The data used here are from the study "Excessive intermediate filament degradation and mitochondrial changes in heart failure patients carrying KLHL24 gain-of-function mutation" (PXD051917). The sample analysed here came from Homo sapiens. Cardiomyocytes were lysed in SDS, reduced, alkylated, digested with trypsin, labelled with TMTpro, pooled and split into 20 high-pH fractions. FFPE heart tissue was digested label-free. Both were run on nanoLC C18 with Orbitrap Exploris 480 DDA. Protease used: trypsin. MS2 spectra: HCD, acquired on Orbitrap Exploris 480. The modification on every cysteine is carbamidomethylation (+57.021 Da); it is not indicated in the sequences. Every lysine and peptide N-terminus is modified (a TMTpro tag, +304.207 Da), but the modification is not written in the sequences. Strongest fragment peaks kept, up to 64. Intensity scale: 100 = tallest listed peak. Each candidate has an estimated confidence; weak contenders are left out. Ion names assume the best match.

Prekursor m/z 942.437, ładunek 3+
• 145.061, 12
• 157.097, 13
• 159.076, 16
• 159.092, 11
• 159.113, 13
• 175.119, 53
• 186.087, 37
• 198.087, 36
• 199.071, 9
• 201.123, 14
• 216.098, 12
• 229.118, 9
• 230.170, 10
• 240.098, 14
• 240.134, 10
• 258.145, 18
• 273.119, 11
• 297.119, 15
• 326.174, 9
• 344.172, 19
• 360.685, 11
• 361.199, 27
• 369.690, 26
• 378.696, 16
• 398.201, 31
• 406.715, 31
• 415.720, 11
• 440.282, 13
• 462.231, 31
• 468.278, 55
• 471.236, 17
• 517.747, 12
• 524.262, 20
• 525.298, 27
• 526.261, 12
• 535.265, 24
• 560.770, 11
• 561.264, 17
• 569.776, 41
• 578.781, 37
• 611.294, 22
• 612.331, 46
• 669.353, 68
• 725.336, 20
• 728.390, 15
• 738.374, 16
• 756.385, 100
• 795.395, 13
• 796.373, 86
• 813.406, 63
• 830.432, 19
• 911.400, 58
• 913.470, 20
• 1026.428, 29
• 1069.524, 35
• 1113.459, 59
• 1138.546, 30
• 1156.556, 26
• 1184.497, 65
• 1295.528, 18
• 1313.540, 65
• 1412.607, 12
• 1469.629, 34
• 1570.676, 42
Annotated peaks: b5 = 756.385, y6 = 796.373, b4 = 669.353, y10 = 1184.497, y11 = 1313.540, b6 = 813.406, y9 = 1113.459, y7 = 911.400, b1 = 468.278, y1 = 175.119, b3 = 612.331, y14 = 1570.676, int GQ = 186.087, int QS-H2O = 198.087, b8 = 1069.524, y13 = 1469.629, b9-H2O = 1138.546, y8 = 1026.428, y2 = 361.199, b2 = 525.298, b9 = 1156.556, y4 = 611.294, y5 = 725.336, y3 = 524.262, y2-NH3 = 344.172, y11-H2O = 1295.528, int VTG = 258.145, b5-H2O = 738.374, int TG = 159.076, a5 = 728.390, int VT = 201.123, int GV = 157.097, a1 = 440.282, b6-H2O = 795.395, int QS = 216.098, y12 = 1412.607, int GS = 145.061, int SGQ = 273.119, imm(W) = 159.092, int VTG-H2O = 240.134, int VE = 229.118
Possible peptides: {"YGSGSGQQSVTGVEASDDANSYWR": "99%"}
Modified residues: only the fixed ones | Chemical formula: C113[13C]7H178N32[15N]2O45 | Organism: Homo sapiens | Observed mass: 2824.289 Da | Stretches of unproven order: none